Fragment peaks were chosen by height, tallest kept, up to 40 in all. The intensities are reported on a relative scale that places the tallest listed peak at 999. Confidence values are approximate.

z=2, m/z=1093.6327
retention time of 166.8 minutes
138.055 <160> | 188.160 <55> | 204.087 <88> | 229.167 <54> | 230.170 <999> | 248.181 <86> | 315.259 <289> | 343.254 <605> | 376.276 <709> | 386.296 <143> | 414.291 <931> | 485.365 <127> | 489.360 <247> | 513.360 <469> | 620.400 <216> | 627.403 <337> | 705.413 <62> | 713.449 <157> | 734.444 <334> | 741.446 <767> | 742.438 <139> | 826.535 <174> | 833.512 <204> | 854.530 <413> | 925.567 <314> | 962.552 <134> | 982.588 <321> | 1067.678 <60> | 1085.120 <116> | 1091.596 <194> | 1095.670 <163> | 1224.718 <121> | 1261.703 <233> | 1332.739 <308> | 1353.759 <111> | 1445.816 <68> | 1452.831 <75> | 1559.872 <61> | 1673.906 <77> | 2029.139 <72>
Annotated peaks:
  376.276 y1 +K[+229.1629]
  489.360 y2 +I
  620.400 y3 +M
  734.444 y4 +N
  833.512 y5 +V
  962.552 y6 +E
  1091.596 y7 +E
  1261.703 y9 +GI
  1332.739 y10 +A
  1445.816 y11 +I
  1559.872 y12 +N
  1673.906 y13 +N
  343.254 b1 +[+229.1629]-L
  414.291 b2 +A
  513.360 b3 +V
  627.403 b4 +N
  741.446 b5 +N
  854.530 b6 +I
  925.567 b7 +A
  982.588 b8 +G
  1095.670 b9 +I
  1224.718 b10 +E
  1353.759 b11 +E
  1452.831 b12 +V
  315.259 a1
  386.296 a2
  485.365 a3
  713.449 a5
  826.535 a6
  1067.678 a9
  1085.120 p-17^2
  230.170 whole tag
Peptide matches:
  [+229.1629]-LAVNNIAGIEEVNMIK[+229.1629] 99%
Mods: a TMT 6/10/11-plex tag on the N-terminus and a TMT 6/10/11-plex tag on K16; Monoisotopic mass: 2185.2546 Da; Precursor error: -1.7 ppm; Explained intensity: 93%; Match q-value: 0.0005; Protein match: Transcription factor BTF3 homolog 4 (BTF3L4, Q96K17); Position in protein: 46-61; Species: Homo sapiens; Precursor neutral mass: 2185.251 Da

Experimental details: Sample source (organism): Homo sapiens. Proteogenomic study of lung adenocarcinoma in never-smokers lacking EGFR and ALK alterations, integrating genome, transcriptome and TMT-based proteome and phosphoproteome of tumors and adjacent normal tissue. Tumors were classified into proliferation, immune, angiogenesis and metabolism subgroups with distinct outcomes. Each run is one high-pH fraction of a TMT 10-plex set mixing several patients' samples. The digest was prepared with trypsin. Precursors were fragmented using HCD; instrument: Q Exactive.